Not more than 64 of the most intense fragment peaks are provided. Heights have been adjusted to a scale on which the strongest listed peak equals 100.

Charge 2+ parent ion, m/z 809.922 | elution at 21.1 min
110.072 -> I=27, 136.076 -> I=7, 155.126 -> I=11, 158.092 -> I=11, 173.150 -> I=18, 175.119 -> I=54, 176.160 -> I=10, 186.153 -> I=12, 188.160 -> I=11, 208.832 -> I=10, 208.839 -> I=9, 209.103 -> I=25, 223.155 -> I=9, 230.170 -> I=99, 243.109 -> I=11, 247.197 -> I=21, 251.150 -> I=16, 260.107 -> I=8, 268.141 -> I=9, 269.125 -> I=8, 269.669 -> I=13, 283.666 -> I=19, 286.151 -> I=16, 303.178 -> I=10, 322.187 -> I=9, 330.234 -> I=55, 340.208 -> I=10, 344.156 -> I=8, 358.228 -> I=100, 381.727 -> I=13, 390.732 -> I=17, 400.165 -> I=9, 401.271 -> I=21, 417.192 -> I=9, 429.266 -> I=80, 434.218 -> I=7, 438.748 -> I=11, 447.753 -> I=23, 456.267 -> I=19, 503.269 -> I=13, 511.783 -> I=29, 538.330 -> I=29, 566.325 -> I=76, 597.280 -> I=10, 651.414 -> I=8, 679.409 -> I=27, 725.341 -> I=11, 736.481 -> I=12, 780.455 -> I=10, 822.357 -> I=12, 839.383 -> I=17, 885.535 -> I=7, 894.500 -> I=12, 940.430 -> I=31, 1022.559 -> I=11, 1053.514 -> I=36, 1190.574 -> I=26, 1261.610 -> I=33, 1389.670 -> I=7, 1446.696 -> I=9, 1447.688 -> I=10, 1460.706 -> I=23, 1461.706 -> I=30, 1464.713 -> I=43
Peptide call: [TMT6plex]-QAHLTNQYMQR
Probability: 0.99
Calculated monoisotopic mass: 1617.8248 Da | Matched intensity: 76% | Cleavages seen: 10 of 10 | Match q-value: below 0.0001 | From protein: Polyadenylate-binding protein 1 (PABPC1, P11940) | Species: Homo sapiens | Order not shown by the fragments: none
Fragment assignments:
* 358.23 = b1+
* 230.17 = tag ion
* 429.27 = b2+
* 566.33 = b3+
* 330.23 = a1+
* 175.12 = y1+
* 1053.51 = y8+
* 1261.61 = y10+
* 940.43 = y7+
* 538.33 = a3+
* 511.78 = b7++
* 679.41 = b4+
* 110.07 = immonium H
* 1190.57 = y9+
* 209.10 = int. AH
* 447.75 = b6++
* 401.27 = a2+
* 390.73 = b5++
* 839.38 = y6+
* 251.15 = int. HL
* 286.15 = y2-NH3+
* 503.27 = b7-NH3++
* 381.73 = b5-H2O++
* 894.50 = b6+
* 822.36 = y6-NH3+
* 438.75 = b6-H2O++
* 725.34 = y5+
* 1022.56 = b7+
* 243.11 = int. NQ
* 158.09 = y1-NH3+
* 597.28 = y4+
* 303.18 = y2+
* 780.46 = b5+
* 223.16 = int. HL-CO
* 417.19 = y3-NH3+
* 322.19 = int. AHL
* 260.11 = int. MQ
* 344.16 = int. TNQ
* 651.41 = a4+
* 434.22 = y3+
* 136.08 = immonium Y

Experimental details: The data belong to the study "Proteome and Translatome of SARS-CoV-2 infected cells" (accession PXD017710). The material is from Homo sapiens. Experimental condition: run type: fraction series; material: cells; fraction: 7. Proteins were cut into peptides with trypsin. Data were collected with HCD fragmentation on Q Exactive HF.